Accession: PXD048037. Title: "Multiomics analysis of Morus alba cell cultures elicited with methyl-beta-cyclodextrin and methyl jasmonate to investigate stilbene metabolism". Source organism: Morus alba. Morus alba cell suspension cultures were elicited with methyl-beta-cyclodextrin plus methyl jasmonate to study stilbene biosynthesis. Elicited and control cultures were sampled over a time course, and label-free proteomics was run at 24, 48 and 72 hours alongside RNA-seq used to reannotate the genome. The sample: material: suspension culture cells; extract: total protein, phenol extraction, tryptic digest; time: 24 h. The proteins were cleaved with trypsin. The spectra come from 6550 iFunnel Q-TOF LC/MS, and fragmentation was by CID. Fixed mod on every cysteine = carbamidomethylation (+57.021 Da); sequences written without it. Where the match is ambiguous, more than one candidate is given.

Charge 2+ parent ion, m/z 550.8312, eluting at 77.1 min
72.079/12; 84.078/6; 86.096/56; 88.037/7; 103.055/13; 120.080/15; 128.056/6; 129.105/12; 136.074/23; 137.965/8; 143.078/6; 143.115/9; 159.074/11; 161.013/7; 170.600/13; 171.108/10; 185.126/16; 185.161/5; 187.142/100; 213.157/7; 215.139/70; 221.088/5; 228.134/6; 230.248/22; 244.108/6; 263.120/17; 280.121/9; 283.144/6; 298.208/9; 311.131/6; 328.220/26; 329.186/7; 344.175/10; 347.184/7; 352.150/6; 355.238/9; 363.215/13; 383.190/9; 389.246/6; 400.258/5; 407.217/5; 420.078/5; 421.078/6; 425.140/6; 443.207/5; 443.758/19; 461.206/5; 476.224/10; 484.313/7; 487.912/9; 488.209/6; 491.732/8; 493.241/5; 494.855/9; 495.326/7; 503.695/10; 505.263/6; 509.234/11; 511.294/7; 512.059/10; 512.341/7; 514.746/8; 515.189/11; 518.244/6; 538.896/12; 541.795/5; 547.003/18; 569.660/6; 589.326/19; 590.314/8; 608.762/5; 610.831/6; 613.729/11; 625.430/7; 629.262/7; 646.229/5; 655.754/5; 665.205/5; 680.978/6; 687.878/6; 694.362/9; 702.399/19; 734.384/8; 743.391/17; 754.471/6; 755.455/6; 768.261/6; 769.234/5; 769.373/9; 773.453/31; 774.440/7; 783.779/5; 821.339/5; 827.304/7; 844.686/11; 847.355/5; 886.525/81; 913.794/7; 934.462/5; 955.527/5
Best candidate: TLLALIEEAK [0.98]
Elemental formula: C50H89N11O16
Calculated mass: 1099.6489 Da
Precursor mass error: -0.9 ppm
Bonds covered: 6 of 9
Source protein: Small ribosomal subunit protein mS35 mitochondrial conserved domain-containing protein (L484_013264, W9S469)
Protein positions: 362-371
Order not fixed by the main ion series: T1-L2, E8-K10
Labelled peaks: 86.096 (immonium L/I), 187.142 (a2), 215.139 (b2), 328.220 (b3), 329.186 (y3-18), 443.758 (y8(2+)), 512.341 (b5), 589.326 (y5), 625.430 (b6), 702.399 (y6), 754.471 (b7), 773.453 (y7), 886.525 (y8)